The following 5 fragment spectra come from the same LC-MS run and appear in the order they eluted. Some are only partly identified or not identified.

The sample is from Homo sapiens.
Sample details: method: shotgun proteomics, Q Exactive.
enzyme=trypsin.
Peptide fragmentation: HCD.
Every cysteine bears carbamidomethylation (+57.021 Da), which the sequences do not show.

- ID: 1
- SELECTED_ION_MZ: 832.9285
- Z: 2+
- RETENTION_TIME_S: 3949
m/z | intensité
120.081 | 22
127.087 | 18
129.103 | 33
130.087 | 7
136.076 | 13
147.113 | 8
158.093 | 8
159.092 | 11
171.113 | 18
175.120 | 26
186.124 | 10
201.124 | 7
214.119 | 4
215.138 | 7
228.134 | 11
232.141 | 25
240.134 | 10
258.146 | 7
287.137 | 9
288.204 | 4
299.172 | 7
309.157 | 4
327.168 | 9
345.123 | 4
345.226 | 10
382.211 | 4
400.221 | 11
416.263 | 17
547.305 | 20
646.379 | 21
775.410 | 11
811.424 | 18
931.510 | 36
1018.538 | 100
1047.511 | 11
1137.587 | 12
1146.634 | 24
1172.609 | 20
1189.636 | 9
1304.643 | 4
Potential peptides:
1. (+43.01)-IGSSMKSVGEVMAIGR	0.85
2. IGSSMK(+43.01)SVGEVMAIGR	0.15
Bond coverage: 11 of 15 | From protein: Carbamoyl-phosphate synthase [ammonia], mitochondrial (CPS1, P31327) | Observed mass: 1663.842 Da | Residues whose order the peaks leave open: I1-G2, S3-M5, V8-G9
Fragment ions under the best match:
1018.538: y10
931.510: y9
129.103: a1
175.120: y1
232.141: y2
1146.634: y11
646.379: y6
547.305: y5
171.113: int. IG
416.263: y4
775.410: y7
186.124: a2
345.226: y3
158.093: y1-NH3
214.119: b2

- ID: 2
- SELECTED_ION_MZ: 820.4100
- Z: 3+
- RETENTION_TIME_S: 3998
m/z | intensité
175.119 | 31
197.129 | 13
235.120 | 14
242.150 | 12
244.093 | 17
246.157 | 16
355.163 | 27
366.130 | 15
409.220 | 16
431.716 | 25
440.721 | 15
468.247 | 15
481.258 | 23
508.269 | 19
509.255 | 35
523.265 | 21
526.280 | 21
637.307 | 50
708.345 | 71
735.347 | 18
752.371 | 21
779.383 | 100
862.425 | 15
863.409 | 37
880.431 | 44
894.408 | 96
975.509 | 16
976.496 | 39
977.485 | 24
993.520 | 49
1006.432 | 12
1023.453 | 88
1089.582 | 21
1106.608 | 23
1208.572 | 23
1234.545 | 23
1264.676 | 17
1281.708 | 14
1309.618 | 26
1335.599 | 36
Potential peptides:
1. (+43.01)-QLFHPEQLITGKEDAANNYAR picked at isotope +1	0.90
Bond coverage: 11 of 20 | Observed mass: 2458.208 Da (M+1 peak) | Residues whose order the peaks leave open: Q1-I9, G11-K12
Fragment ions:
779.383: y7
894.408: y8
1023.453: y9
708.345: y6
637.307: y5
175.119: y1
355.163: int. PEQ
1309.618: y12
1208.572: y11
523.265: y4
409.220: y3
246.157: y2
468.247: int. PEQL
235.120: int. HP
242.150: int. QL
1006.432: y9-NH3

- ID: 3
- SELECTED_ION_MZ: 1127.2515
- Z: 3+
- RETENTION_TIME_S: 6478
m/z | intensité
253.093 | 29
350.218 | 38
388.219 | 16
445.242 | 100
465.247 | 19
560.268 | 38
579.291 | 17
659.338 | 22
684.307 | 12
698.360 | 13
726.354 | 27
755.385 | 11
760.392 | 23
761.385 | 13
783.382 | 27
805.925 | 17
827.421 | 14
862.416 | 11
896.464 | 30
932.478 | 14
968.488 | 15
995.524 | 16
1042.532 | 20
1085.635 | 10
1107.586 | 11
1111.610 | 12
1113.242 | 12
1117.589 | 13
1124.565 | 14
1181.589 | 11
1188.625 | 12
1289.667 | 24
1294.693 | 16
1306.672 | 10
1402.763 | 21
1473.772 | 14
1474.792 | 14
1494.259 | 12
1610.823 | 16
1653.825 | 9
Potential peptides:
1. VIHDNFGIVEGLMTTVHAITATQK(+43.01)TVDGPSGK	0.95
Bond coverage: 17 of 31 | From protein: Glyceraldehyde-3-phosphate dehydrogenase (GAPDH, P04406) | Observed mass: 3378.733 Da | Residues whose order the peaks leave open: V1-H3, M13-V16, A18-K24, P29-K32
Fragment ions:
445.242: y5
560.268: y6
350.218: b3
896.464: b8
253.093: int. HD
726.354: b6
783.382: b7
760.392: y8
659.338: y7
1042.532: y10-NH3
465.247: b4
579.291: b5
1294.693: b12
388.219: y4
995.524: b9
932.478: b17++
827.421: y16++
1124.565: b10
698.360: a6
755.385: b14-NH3++
1181.589: b11
1653.825: y16

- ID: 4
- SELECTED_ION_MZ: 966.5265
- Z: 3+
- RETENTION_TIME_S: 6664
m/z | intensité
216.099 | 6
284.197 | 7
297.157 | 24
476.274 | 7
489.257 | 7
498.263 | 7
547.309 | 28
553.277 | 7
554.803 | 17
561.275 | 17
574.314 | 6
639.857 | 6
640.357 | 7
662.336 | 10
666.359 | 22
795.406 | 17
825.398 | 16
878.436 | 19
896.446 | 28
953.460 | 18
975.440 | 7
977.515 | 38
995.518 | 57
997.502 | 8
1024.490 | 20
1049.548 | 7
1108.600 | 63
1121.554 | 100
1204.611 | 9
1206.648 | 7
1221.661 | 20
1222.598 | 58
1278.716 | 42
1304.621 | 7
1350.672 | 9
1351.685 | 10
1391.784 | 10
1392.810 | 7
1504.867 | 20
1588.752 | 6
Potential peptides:
1. SALSGHLETVILGLLK(+43.01)TPAQYDASELK	0.99
Bond coverage: 17 of 26 | Observed mass: 2896.558 Da | Residues whose order the peaks leave open: S1-H6, L12-G13, S24-K27
Fragment ions:
1121.554: y10
1108.600: b11
1222.598: y11
995.518: b10
1278.716: b13
977.515: b10-H2O
896.446: b9
547.309: y5
297.157: int. PAQ
666.359: b7
1504.867: b15
1024.490: y9
878.436: b9-H2O
953.460: y8
561.275: y10++
795.406: b8
554.803: b11++
825.398: y7
1391.784: b14
662.336: y6
284.197: int. ILG
476.274: y4
640.357: b13++ isotope
553.277: b6
498.263: b10++
489.257: b10-H2O++
639.857: b13++

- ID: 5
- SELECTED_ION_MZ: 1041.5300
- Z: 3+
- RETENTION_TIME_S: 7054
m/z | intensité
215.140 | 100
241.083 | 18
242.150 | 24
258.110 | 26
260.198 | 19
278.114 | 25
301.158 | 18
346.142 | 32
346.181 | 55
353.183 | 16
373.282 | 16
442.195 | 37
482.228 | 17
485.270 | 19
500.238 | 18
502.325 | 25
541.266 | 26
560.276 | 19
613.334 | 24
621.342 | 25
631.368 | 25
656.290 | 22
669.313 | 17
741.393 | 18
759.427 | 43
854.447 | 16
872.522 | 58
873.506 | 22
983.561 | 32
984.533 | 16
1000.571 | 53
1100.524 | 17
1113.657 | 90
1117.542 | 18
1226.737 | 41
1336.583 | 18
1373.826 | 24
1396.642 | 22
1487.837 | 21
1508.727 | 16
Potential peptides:
1. TLMVDPSQEVQENYNFLLQLQEELLK picked at isotope +1	0.80
Observed mass: 3121.568 Da (M+1 peak)
Fragment ions:
215.140: b2
1113.657: y9
346.181: b3
1000.571: y8
759.427: y6
1226.737: y10
442.195: int. PSQE
346.142: int. MVD
258.110: int. QE
541.266: int. PSQEV
502.325: y4
278.114: int. NY
631.368: y5
242.150: int. LQ
560.276: b5
260.198: y2
500.238: int. LQEE
1100.524: b10
373.282: y3